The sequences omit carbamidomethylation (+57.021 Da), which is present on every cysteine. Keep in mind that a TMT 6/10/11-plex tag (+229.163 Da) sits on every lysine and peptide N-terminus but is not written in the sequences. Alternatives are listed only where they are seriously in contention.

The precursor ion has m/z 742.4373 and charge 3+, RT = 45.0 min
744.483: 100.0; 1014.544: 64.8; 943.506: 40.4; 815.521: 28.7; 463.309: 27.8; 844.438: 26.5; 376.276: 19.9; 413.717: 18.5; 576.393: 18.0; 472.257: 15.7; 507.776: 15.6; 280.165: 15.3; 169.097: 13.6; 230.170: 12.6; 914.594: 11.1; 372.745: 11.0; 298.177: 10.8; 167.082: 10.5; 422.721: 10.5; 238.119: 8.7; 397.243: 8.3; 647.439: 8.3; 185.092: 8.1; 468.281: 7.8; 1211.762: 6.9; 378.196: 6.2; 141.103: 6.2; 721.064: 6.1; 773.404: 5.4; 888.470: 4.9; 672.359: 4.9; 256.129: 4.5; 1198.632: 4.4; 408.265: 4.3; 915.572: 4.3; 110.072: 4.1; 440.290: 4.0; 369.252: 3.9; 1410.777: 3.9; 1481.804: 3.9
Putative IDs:
1. QGQETAVAPSLVAPALSK, 0.99
Neutral mass: 2224.290 Da
Peak annotations: 744.483 y5 | 1014.544 b8 | 943.506 b7 | 815.521 y6 | 463.309 y2 | 844.438 b6 | 376.276 y1 | 576.393 y3 | 280.165 int. PSL-H2O | 169.097 int. AP | 230.170 tag ion | 914.594 y7 | 372.745 y5^2 | 298.177 int. PSL | 167.082 int. PS-H2O | 238.119 int. APS-H2O | 397.243 b2-H2O | 647.439 y4 | 185.092 int. PS | 468.281 int. PSLVA | 1211.762 y10 | 141.103 int. AP-CO | 773.404 b5 | 672.359 b4 | 256.129 int. APS | 1198.632 b10 | 408.265 y6^2 | 1410.777 b12 | 1481.804 b13

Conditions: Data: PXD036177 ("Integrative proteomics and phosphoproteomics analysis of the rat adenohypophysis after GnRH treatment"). Species of origin: Rattus norvegicus. Sample conditions: material: adenohypophysis; multiplexed conditions: negative control and GnRH (gonadorelin) treated. Digested with trypsin. Recorded with HCD fragmentation (instrument: Q Exactive HF).